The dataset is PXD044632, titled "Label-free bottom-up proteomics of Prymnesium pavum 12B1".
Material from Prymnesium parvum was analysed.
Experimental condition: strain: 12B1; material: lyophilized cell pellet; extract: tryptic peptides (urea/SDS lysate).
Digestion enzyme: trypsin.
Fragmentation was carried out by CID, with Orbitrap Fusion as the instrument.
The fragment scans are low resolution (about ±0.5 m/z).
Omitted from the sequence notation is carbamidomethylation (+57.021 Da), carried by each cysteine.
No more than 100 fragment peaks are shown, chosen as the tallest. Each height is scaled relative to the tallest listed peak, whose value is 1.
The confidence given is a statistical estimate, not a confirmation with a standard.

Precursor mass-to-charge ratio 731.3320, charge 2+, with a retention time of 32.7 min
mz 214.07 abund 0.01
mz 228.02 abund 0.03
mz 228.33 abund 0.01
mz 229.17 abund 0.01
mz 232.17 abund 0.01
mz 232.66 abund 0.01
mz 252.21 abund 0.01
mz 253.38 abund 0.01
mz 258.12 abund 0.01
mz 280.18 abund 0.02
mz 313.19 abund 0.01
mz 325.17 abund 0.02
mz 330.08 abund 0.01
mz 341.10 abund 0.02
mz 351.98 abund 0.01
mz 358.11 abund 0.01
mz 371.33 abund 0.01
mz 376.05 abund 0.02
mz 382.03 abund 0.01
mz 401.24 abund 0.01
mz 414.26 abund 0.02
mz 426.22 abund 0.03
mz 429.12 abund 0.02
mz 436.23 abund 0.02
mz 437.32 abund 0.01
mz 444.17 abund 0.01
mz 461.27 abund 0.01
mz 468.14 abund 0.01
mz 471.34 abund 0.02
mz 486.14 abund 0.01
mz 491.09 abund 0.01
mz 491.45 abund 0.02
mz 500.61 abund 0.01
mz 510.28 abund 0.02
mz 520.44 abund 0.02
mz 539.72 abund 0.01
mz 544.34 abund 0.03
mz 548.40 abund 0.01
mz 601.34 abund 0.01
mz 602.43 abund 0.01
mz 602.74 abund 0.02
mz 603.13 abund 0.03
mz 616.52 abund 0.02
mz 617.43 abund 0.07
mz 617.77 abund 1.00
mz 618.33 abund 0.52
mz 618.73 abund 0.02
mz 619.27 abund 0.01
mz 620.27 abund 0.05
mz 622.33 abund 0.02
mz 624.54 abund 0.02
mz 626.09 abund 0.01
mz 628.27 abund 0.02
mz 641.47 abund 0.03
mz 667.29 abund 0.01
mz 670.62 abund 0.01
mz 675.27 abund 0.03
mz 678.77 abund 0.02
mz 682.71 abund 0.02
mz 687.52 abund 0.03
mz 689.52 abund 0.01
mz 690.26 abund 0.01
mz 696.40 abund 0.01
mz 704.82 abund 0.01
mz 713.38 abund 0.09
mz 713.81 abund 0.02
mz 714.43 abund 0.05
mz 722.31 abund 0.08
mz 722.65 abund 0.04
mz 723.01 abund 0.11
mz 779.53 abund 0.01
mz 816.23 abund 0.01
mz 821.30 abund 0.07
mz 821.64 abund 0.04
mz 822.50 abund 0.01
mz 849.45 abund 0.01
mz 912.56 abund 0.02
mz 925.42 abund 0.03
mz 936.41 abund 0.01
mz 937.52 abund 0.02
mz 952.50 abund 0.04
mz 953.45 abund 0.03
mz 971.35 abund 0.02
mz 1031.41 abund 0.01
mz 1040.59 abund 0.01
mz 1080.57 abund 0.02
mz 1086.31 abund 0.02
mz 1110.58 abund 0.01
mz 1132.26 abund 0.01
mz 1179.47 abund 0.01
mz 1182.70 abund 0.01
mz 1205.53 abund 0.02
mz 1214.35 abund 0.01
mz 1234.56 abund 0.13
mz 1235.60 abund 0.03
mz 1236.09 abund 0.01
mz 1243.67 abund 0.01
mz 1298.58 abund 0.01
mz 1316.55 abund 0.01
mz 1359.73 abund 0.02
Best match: INPGQMSNEDQTK, probability 99%
Mods: none
Elemental formula: C58H96N18O24S
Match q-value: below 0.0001
Taxon: Prymnesium parvum
Order not shown by the fragments: I1-N2, P3-Q5, S7-N8, Q11-K13
Peaks accounted for: 620.27 y5 | 821.30 y7 | 952.50 y8 | 1234.56 y11 | 617.77 y11^2 | 228.02 b2 | 641.47 b6 | 971.35 b9 | 1086.31 b10 | 603.13 y5-NH3 | 722.31 precursor-H2O^2 | 1235.60 y11+i